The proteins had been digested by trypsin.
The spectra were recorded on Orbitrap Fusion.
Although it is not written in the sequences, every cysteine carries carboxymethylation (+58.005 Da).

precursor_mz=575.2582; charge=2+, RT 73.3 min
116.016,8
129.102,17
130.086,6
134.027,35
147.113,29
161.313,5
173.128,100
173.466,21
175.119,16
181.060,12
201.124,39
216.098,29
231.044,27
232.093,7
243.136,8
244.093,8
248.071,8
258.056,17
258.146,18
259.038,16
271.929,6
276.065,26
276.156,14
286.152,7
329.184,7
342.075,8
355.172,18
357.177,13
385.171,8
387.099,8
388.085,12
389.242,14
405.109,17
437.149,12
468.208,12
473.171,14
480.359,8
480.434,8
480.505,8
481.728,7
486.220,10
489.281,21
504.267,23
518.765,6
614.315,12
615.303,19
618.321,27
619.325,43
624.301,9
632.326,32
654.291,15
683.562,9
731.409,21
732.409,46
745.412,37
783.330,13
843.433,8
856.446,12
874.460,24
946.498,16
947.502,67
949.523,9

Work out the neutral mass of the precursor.
M = (m/z − 1.00728) × 2 = 1148.502 Da.

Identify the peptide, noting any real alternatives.
1. CNELQDIEK: high

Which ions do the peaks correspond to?
129.102  y1-H2O
130.086  y1-NH3
134.027  a1
147.113  y1
248.071  a2
258.056  b2-H2O
258.146  y2-H2O
259.038  b2-NH3
276.065  b2
276.156  y2
357.177  int(NEL)
387.099  b3-H2O
388.085  b3-NH3
389.242  y3
405.109  b3
486.220  int(ELQD)
504.267  y4
614.315  y5-H2O
615.303  y5-NH3
632.326  y5
745.412  y6
856.446  y7-H2O
874.460  y7
Probable second peptide in the scan: SISQLESLNR [z=2] - y1 175.119, b2 201.124, y4 489.281, y5 618.321, y6 731.409, y8 946.498